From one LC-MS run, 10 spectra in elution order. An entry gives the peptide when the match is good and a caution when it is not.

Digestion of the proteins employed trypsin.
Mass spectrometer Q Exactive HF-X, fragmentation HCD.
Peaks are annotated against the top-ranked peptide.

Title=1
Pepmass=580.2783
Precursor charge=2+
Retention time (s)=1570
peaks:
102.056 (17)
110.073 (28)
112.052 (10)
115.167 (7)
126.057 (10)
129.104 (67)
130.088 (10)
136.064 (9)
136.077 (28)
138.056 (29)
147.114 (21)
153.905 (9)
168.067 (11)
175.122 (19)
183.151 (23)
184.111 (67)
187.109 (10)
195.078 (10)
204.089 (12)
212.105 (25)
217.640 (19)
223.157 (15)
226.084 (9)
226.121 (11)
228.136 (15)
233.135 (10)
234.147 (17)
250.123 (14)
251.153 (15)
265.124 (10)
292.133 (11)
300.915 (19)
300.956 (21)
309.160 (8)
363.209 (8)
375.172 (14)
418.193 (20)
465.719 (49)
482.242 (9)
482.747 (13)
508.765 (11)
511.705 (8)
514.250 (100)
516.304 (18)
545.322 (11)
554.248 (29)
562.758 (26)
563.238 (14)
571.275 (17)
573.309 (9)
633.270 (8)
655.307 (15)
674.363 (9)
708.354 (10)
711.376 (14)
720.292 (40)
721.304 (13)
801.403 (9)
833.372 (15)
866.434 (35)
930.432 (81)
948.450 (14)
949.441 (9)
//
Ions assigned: no ion series assigned
Suggested sequence: unassigned

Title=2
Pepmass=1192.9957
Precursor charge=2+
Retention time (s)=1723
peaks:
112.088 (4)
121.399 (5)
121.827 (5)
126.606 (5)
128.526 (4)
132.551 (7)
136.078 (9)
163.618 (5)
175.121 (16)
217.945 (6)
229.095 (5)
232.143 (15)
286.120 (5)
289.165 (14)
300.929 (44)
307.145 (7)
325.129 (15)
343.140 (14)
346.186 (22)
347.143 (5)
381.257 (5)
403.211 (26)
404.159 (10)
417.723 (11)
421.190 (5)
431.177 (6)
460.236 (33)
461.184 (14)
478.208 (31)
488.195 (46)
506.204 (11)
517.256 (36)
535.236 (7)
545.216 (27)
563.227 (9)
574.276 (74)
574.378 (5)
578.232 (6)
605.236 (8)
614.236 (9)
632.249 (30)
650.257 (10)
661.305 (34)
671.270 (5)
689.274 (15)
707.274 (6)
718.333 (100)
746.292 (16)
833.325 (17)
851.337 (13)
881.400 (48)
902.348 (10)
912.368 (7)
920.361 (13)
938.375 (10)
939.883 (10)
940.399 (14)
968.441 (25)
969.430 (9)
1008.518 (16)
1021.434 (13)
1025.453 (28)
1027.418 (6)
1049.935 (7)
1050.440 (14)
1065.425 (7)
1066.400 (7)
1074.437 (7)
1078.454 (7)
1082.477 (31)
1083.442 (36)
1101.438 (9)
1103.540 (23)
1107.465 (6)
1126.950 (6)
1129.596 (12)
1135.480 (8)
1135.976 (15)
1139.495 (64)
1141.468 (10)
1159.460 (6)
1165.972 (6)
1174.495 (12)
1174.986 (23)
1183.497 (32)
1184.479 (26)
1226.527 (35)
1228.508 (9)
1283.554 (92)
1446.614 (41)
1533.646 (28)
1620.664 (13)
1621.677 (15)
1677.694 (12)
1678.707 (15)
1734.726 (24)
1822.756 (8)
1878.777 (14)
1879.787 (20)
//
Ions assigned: no ion series assigned
Suggested sequence: no peptide assigned

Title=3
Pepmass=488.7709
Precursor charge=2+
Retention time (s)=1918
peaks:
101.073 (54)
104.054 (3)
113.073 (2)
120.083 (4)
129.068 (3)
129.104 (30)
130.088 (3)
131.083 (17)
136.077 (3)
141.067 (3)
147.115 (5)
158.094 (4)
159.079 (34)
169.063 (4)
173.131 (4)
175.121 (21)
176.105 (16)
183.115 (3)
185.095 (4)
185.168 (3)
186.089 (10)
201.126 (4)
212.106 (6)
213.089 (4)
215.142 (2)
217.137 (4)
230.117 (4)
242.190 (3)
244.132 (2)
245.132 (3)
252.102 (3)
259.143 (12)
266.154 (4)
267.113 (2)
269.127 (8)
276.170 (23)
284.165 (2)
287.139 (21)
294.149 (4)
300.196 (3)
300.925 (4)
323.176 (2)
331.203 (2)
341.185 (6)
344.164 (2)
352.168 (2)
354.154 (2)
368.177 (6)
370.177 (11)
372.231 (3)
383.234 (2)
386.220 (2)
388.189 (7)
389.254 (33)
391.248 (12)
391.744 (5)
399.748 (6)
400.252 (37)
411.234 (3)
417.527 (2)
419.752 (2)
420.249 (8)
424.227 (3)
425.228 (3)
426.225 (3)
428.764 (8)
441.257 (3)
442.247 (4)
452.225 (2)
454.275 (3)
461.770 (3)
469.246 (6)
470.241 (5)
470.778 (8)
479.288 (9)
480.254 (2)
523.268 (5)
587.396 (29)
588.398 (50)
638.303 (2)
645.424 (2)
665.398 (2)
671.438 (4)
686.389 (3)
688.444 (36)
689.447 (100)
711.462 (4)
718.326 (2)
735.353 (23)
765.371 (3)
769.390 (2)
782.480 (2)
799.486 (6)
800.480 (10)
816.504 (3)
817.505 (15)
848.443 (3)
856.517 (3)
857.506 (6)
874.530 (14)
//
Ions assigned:
| m/z | ion |
|---|---|
| 175.121 | y1 |
| 523.268 | y4 |
| 638.303 | y5 |
| 735.353 | y6 |
| 368.177 | y6 2+ |
| 848.443 | y7 |
| 242.190 | b2 |
| 454.275 | b4 |
| 158.094 | y1-NH3 |
| 718.326 | y6-NH3 |
| 480.254 | precursor-NH3 2+ |
| 120.083 | immonium F |
Suggested sequence: KLPDSFNR
Match confidence: 30%
Further peaks fit a co-eluting peptide: TGQTVVITR, charge 2, m/z 487.79; its peaks: b2 159.079, y2 276.170, b3 287.139, b4 388.189, y3 389.254, y5 587.396, y6 688.444, y7 816.504

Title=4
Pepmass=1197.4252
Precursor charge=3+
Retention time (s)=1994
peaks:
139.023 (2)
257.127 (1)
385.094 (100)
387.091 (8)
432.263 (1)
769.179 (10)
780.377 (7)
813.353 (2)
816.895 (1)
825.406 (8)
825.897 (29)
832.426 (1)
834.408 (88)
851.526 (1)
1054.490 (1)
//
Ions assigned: no ion series assigned
Suggested sequence: not identified

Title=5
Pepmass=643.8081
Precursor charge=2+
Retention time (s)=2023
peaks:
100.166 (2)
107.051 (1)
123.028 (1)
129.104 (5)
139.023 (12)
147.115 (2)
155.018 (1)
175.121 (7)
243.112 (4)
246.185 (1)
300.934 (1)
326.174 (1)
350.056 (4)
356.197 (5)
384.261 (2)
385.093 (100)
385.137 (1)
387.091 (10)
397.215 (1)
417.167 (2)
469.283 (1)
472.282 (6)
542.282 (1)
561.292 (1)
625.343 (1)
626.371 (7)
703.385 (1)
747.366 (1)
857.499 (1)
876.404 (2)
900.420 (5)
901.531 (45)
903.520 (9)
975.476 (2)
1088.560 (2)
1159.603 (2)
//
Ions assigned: no ion series assigned
Suggested sequence: no peptide assigned

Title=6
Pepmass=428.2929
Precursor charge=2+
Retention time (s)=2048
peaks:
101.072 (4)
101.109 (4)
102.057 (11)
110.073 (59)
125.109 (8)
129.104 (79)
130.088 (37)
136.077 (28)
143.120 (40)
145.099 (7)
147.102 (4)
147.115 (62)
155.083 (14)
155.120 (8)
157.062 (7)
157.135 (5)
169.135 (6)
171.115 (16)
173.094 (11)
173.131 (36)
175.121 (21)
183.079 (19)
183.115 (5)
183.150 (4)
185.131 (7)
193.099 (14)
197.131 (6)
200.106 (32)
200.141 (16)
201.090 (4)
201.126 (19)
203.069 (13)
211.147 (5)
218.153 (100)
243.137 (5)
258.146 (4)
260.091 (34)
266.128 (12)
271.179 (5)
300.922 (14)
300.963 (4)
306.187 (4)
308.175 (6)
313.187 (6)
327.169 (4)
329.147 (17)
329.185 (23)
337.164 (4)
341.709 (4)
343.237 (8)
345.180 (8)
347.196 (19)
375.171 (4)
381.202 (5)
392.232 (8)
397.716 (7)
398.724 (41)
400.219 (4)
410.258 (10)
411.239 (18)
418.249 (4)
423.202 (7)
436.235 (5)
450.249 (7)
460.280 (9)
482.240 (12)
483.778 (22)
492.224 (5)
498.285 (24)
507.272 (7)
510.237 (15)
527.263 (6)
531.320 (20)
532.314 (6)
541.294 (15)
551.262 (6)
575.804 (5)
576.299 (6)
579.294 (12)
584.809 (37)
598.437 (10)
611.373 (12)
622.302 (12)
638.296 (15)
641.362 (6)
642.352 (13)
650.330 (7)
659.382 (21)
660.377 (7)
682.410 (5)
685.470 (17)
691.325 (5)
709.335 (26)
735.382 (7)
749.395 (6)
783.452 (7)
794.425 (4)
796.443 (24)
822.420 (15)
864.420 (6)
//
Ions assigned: no ion series assigned
Suggested sequence: unidentified

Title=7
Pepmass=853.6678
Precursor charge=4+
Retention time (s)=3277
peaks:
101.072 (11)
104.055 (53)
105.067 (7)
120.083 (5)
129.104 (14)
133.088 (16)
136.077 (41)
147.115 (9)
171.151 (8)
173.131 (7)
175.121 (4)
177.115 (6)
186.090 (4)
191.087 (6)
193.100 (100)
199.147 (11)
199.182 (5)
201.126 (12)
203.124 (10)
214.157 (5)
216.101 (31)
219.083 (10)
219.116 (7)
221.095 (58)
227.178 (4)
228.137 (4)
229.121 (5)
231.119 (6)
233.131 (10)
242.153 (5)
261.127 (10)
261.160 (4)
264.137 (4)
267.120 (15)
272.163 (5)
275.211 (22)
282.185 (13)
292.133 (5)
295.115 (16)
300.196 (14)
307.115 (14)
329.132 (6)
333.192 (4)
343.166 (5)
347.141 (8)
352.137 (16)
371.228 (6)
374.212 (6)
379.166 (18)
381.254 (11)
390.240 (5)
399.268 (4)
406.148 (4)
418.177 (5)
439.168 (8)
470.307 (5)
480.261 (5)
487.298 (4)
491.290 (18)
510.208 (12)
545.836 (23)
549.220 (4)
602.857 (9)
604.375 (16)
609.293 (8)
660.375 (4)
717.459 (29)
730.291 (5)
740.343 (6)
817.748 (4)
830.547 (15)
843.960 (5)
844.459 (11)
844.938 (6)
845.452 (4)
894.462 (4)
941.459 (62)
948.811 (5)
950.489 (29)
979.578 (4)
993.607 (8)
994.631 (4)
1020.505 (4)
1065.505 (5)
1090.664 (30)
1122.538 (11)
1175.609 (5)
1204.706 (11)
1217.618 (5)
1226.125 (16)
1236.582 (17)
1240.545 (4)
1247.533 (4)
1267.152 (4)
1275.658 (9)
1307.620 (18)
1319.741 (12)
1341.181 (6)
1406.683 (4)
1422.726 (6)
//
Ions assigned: no ion series assigned
Suggested sequence: unidentified

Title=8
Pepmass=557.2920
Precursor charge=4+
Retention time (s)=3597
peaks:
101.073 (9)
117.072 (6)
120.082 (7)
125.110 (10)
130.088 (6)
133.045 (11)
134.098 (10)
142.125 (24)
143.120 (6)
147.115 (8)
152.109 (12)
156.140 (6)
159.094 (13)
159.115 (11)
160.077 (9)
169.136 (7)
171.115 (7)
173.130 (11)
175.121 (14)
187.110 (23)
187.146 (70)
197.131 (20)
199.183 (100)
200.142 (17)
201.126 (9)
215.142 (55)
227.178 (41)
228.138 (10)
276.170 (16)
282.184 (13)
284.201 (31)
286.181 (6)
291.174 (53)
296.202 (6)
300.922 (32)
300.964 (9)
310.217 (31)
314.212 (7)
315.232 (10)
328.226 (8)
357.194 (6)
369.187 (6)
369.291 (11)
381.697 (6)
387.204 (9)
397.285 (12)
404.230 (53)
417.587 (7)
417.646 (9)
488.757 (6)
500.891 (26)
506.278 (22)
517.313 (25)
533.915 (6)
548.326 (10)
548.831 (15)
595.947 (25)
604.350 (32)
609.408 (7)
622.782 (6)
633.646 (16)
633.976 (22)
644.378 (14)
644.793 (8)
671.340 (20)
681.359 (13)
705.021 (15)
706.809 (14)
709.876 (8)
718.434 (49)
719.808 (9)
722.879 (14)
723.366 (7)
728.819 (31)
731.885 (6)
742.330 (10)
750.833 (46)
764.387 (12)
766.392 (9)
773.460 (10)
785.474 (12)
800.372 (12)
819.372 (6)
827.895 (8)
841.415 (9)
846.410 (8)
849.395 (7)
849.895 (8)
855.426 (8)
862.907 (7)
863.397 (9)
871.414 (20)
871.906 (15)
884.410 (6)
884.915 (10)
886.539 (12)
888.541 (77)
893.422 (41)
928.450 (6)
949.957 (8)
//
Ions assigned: no ion series assigned
Suggested sequence: unknown

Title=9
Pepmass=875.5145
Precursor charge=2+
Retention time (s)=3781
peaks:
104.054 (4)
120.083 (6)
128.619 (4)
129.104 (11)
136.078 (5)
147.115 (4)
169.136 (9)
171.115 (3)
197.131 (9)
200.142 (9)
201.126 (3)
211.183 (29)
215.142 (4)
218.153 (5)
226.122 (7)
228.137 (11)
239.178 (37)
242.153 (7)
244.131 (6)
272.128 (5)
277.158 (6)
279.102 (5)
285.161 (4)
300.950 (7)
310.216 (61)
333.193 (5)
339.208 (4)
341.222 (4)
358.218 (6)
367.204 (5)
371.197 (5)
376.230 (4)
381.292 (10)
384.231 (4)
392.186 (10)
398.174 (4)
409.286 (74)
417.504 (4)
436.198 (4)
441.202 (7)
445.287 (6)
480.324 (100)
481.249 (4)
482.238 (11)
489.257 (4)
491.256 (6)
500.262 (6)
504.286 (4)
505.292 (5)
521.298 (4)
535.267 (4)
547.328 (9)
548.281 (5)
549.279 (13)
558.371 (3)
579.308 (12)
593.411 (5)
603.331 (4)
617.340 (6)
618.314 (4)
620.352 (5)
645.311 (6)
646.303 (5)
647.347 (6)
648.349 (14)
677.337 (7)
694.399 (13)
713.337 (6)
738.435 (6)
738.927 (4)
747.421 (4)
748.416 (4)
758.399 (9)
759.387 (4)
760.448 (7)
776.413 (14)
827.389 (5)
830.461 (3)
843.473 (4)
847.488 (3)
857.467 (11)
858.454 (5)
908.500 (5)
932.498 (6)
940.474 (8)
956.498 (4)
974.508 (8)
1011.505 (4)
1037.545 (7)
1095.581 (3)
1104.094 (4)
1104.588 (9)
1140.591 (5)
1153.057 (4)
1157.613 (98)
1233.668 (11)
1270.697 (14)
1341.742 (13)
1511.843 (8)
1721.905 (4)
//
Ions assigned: no ion series assigned
Suggested sequence: not identified

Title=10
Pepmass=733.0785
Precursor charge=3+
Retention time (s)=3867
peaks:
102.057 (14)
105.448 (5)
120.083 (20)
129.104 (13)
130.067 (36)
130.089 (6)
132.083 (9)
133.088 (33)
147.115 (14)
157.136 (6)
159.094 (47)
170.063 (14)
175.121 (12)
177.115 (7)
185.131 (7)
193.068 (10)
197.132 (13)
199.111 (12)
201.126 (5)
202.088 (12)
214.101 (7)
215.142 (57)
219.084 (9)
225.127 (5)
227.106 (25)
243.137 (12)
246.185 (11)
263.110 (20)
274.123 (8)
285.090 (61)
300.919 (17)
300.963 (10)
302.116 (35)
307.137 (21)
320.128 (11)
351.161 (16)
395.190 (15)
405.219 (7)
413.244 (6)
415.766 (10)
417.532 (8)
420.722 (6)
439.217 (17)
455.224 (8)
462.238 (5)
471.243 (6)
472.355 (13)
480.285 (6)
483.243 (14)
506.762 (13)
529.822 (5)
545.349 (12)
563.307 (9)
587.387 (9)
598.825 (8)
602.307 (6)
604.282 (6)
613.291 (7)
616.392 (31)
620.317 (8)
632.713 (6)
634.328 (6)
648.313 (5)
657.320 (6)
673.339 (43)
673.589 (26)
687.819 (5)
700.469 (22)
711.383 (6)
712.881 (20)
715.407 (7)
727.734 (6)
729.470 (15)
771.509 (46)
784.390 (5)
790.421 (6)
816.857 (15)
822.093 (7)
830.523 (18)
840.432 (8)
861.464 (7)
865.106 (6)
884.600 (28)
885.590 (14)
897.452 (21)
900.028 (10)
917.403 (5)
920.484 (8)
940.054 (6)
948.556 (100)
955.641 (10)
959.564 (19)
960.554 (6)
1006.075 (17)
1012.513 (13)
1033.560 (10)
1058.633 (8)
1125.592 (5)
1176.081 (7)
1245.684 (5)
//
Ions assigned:
| m/z | ion |
|---|---|
| 147.115 | y1 |
| 246.185 | y2 |
| 472.355 | y4 |
| 587.387 | y5 |
| 700.469 | y6 |
| 771.509 | y7 |
| 884.600 | y8 |
| 955.641 | y9 |
| 900.028 | y16 2+ |
| 948.556 | y17 2+ |
| 1006.075 | y18 2+ |
| 302.116 | b2 |
| 657.320 | b11 2+ |
| 129.104 | y1-H2O |
| 130.089 | y1-NH3 |
| 940.054 | y17-NH3 2+ |
| 613.291 | b10-NH3 2+ |
| 648.313 | b11-H2O 2+ |
| 274.123 | a2 |
| 413.244 | int(LALD) |
| 711.383 | int(PNTRLE) |
| 102.057 | immonium E |
| 159.094 | immonium W |
Suggested sequence: WDPNTRLEETALALDLLVK
Match confidence: 99%